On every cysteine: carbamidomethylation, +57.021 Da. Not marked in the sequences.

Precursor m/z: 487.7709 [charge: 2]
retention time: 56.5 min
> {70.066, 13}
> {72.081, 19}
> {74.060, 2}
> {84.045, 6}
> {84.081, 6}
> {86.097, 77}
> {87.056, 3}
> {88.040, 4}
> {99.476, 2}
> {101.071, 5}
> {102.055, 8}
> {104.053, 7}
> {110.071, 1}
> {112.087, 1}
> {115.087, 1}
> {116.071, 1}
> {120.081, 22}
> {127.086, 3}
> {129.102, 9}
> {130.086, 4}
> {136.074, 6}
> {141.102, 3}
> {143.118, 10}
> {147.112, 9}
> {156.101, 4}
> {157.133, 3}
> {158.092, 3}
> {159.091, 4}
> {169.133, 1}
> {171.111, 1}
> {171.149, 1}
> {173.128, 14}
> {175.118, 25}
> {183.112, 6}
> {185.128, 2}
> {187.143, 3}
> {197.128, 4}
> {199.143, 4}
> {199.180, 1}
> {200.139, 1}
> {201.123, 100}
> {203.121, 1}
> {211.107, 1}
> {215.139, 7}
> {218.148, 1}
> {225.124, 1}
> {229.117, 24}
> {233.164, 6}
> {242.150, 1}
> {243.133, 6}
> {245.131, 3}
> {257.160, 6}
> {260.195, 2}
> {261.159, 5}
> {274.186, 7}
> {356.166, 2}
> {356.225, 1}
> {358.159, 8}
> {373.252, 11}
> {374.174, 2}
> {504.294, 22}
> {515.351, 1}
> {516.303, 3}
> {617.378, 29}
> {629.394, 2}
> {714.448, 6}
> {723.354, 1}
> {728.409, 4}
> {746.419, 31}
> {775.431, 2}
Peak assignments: y1 +R at 175.12, y2 +V at 274.19, y3 +V at 373.25, y4 +M at 504.29, y5 +L at 617.38, y6 +E at 746.42, b2 +DL at 229.12, b3 +E at 358.16, y1-NH3 at 158.09, y2-NH3 at 257.16, y3-NH3 at 356.23, y6-H2O at 728.41, b2-H2O at 211.11, a1 at 88.04, a2 at 201.12, internal-VV-CO at 171.15, internal-VV at 199.14, internal-LE-CO at 215.14, internal-LE-H2O at 225.12, internal-LE at 243.13, internal-LM at 245.13, internal-ELM at 374.17, V immonium at 72.08, E-H2O immonium at 84.05, L/I immonium at 86.10, E immonium at 102.06, M immonium at 104.05, R-NH3 immonium at 112.09
Plausible peptides:
1) DLELMVVR - confident, 99%
Mods: none
Chemical formula: C42H75N11O13S
Precursor mass error: +0.6 ppm
Explained intensity: 70%
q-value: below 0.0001
From protein: Protein heat shock protein (HSP70G, B7GCE9)
Taxon: Phaeodactylum tricornutum
Precursor neutral mass: 973.527 Da

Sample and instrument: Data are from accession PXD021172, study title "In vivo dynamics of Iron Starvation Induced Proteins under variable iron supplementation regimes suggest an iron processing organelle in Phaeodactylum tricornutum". Biological source: Phaeodactylum tricornutum. Experimental condition: material: cells. Protease for the digest: trypsin. Instrument = Q Exactive Plus.